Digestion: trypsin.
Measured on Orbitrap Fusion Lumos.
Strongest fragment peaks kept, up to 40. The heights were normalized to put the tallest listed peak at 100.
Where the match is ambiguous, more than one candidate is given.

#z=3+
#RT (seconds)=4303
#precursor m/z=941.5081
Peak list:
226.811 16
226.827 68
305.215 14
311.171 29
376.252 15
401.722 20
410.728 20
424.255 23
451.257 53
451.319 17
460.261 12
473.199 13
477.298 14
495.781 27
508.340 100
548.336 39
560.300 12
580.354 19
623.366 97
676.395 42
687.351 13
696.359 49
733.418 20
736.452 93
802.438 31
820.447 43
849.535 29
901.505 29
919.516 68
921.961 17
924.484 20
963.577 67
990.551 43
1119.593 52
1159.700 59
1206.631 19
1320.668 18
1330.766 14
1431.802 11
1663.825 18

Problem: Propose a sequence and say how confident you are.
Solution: [TMTpro]-ATAQGSVAESNATGNPVNLLDGK[TMTpro] - 99%

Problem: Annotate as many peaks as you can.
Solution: {"cleaved tag": 305.215, "internal NPV": 311.171, "b1": 376.252, "internal PVNL": 424.255, "y1": 451.319, "b2": 477.298, "y2": 508.340, "b3": 548.336, "y8 2+": 580.354, "y3": 623.366, "b4": 676.395, "b5": 733.418, "y4": 736.452, "b6-H2O": 802.438, "b6": 820.447, "y5": 849.535, "b7-H2O": 901.505, "b7": 919.516, "y6": 963.577, "b8": 990.551, "b9": 1119.593, "y8": 1159.700, "b10": 1206.631, "b11": 1320.668, "y10": 1330.766, "y11": 1431.802, "b15": 1663.825}